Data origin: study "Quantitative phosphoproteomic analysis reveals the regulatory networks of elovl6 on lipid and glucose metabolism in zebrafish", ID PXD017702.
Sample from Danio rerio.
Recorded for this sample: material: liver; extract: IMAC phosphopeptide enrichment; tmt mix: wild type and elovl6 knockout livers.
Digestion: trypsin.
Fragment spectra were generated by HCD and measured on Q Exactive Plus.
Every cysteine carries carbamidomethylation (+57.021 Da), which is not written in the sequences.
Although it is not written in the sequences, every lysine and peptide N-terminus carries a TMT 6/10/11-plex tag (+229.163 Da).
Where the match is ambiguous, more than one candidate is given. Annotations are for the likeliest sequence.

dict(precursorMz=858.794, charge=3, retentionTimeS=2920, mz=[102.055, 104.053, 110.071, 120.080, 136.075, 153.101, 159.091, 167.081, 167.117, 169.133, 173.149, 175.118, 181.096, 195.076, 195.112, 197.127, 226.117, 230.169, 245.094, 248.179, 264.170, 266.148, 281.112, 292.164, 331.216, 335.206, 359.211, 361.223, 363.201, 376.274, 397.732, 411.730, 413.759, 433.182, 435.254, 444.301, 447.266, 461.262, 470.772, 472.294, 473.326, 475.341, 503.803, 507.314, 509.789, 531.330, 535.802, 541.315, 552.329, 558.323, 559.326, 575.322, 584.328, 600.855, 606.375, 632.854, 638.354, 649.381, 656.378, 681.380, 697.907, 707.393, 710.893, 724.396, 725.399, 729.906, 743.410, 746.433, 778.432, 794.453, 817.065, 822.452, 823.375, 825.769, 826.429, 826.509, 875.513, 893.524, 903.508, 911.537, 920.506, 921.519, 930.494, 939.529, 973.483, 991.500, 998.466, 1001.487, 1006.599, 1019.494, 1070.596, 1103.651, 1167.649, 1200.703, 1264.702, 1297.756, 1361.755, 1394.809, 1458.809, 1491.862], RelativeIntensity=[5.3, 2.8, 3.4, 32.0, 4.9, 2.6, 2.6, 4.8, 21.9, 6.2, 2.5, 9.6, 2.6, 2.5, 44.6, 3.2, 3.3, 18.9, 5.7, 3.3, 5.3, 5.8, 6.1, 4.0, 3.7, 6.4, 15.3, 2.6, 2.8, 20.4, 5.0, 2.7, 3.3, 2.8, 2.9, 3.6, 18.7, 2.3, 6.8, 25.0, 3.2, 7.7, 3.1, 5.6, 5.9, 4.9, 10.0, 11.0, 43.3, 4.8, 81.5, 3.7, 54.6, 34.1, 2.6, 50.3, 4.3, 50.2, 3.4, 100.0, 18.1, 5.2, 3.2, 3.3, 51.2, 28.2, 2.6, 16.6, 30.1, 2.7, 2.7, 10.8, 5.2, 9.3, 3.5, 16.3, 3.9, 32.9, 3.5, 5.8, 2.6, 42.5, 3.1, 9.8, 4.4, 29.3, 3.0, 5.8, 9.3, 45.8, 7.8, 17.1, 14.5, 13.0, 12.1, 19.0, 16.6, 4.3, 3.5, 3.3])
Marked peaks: {"175.118": "y1 +R", "826.509": "y7", "413.759": "y7²⁺", "1070.596": "y9 +PM[+15.9949]", "535.802": "y9²⁺", "1167.649": "y10 +P", "584.328": "y10²⁺", "1264.702": "y11 +P", "632.854": "y11²⁺", "1361.755": "y12 +P", "681.380": "y12²⁺", "1458.809": "y13 +P", "729.906": "y13²⁺", "778.432": "y14²⁺ +P", "359.211": "b1 +E", "472.294": "b2 +L", "559.326": "b3 +S", "656.378": "b4 +P", "823.375": "b5 +S[+79.9663]", "1019.494": "b7 +PV", "1006.599": "y9-CH4SO", "503.803": "y9-CH4SO²⁺", "1103.651": "y10-CH4SO", "552.329": "y10-CH4SO²⁺", "575.322": "y10-H2O²⁺", "1200.703": "y11-CH4SO", "600.855": "y11-CH4SO²⁺", "1297.756": "y12-CH4SO", "649.381": "y12-CH4SO²⁺", "1394.809": "y13-CH4SO", "697.907": "y13-CH4SO²⁺", "1491.862": "y14-CH4SO", "746.433": "y14-CH4SO²⁺", "541.315": "b3-H2O", "725.399": "b5-H3PO4", "822.452": "b6-H3PO4", "921.519": "b7-H3PO4", "1001.487": "b7-H2O", "331.216": "a1", "444.301": "a2", "531.330": "a3", "991.500": "a7", "167.117": "internal-PP-CO", "169.133": "internal-PV-CO", "195.112": "internal-PP", "197.127": "internal-PV", "245.094": "internal-PM[+15.9949]", "292.164": "internal-PPP", "102.055": "immonium E", "104.053": "immonium M", "230.169": "intact tag"}
Peptide matches:
* ELSPS[+79.9663]PVPPPPPPM[+15.9949]PSLLQLR | 0.99
Formula: C112[13C]4H190N26[15N]O34PS
Monoisotopic mass: 2573.3531 Da
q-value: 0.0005
Order not fixed by the main ion series: P6-V7, P13-M14, P15-L20